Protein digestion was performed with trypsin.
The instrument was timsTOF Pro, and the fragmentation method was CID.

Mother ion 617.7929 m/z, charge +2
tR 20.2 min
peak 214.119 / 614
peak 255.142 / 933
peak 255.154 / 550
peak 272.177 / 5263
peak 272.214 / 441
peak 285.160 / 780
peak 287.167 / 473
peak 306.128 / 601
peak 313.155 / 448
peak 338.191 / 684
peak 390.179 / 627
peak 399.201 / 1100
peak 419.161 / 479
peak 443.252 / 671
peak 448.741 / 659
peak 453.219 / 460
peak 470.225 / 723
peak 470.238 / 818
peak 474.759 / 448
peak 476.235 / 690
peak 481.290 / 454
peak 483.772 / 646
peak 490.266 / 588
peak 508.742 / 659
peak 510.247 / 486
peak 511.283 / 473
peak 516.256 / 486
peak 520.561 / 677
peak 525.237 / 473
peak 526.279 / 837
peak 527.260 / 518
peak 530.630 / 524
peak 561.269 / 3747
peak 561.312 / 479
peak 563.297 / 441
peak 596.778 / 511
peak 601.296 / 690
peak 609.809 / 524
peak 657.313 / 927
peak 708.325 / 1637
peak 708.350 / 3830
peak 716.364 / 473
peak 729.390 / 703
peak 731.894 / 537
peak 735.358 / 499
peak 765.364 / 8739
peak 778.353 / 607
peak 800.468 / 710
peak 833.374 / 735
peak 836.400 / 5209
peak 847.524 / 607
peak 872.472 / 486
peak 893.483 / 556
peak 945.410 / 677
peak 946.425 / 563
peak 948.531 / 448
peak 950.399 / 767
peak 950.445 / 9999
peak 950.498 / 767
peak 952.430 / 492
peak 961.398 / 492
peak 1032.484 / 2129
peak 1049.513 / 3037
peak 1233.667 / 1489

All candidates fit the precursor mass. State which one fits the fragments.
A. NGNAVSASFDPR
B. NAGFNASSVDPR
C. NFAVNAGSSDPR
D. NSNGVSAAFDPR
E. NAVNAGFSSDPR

E
Matched b and y ions stand at 1 for A, 3 for B, 2 for C, 1 for D and 11 for E.

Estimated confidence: confident
Assignments:
272.177	y(2) +PR
561.269	y(5) +SSD
708.325	y(6) +F
765.364	y(7) +G
836.400	y(8) +A
950.445	y(9) +N
1049.513	y(10) +V
285.160	b(3) +NAV
399.201	b(4) +N
470.238	b(5) +A
527.260	b(6) +G
255.142	y(2)-17
1032.484	y(10)-17
516.256	y(10)-18^2+
453.219	b(5)-17
657.313	b(7)-17
945.410	b(10)-18
214.119	int(VN)
390.179	int(NAGF)